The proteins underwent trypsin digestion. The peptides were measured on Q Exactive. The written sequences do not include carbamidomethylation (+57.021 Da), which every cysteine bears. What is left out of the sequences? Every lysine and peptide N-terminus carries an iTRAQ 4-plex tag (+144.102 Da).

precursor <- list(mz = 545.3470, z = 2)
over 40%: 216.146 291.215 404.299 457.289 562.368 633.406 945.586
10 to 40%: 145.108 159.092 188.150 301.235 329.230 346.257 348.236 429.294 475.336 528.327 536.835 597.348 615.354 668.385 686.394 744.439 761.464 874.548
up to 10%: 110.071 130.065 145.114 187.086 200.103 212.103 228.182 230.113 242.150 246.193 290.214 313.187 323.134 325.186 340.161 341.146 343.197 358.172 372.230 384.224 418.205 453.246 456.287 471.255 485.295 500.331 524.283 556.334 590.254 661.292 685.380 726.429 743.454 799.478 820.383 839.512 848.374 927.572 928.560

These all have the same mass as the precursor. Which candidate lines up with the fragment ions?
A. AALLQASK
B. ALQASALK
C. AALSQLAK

The answer is B, ALQASALK. The counts of b and y ions that match are 4 for A, 14 for B and 6 for C.

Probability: 0.99
Fragment assignments: whole tag 145.108 | a(1) 188.150 | internal QA 200.103 | internal ASA-H2O 212.103 | b(1) 216.146 | internal ASA 230.113 | internal LQ 242.150 | y(1) 291.215 | a(2) 301.235 | internal LQA 313.187 | b(2) 329.230 | internal ASAL 343.197 | internal QASA 358.172 | y(6)-H2O^2 372.230 | y(2) 404.299 | a(3) 429.294 | b(3) 457.289 | y(3) 475.336 | a(4) 500.331 | b(4) 528.327 | p-NH3^2 536.835 | y(4) 562.368 | b(5)-H2O 597.348 | b(5) 615.354 | y(5) 633.406 | b(6)-H2O 668.385 | b(6) 686.394 | y(6)-H2O 743.454 | y(6)-NH3 744.439 | y(6) 761.464 | b(7) 799.478 | y(7) 874.548